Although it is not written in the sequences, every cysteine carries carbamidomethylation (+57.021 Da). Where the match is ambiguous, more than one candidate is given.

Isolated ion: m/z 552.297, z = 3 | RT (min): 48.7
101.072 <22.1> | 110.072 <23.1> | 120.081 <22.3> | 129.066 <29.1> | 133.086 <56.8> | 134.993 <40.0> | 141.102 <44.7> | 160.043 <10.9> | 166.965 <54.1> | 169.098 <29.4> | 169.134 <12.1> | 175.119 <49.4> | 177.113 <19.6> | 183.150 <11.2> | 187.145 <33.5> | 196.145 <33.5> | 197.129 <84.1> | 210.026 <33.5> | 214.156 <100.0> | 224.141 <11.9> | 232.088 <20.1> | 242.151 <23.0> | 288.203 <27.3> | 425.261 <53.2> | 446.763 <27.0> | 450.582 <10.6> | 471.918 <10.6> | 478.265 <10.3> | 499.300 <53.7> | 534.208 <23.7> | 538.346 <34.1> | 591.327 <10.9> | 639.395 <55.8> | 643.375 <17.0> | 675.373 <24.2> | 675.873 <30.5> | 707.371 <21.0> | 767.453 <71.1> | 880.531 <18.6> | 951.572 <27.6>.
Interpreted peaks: 101.072 a1, 110.072 H immonium, 141.102 int(PA-28), 169.098 int(PA), 175.119 y1, 214.156 a2, 224.141 b2-18, 242.151 b2, 288.203 y2, 425.261 y3, 471.918 y12(3+), 534.208 int(PAM[Oxidation]M[Oxidation]A), 538.346 y4, 639.395 y5, 675.373 y12-64(2+), 675.873 y12-64(2+) iso1, 707.371 y12(2+), 767.453 y6, 880.531 y7, 951.572 y8
Peptide call: QLPAM[Oxidation]M[Oxidation]ALQTLHLR
Reliability: confident, 99%
Modified residues: oxidation on M5 and oxidation on M6 | Calculated mass: 1653.8695 Da | Matched intensity: 54% | Backbone bonds with an ion: 9 of 13 | Protein match: Protein flightless-1 homolog (Flii, Q9JJ28) | Protein positions: 193-206 | Protein's organism: Mus musculus | Measured neutral mass: 1653.869 Da

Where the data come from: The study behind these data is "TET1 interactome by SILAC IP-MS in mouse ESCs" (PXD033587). The sample was obtained from Mus musculus. Experimental condition: material: embryonic stem cells; silac mix: Tet1 FLAG IP (light) vs empty vector IP (heavy). Enzyme: trypsin. Precursors were fragmented using HCD; instrument: LTQ Orbitrap Velos.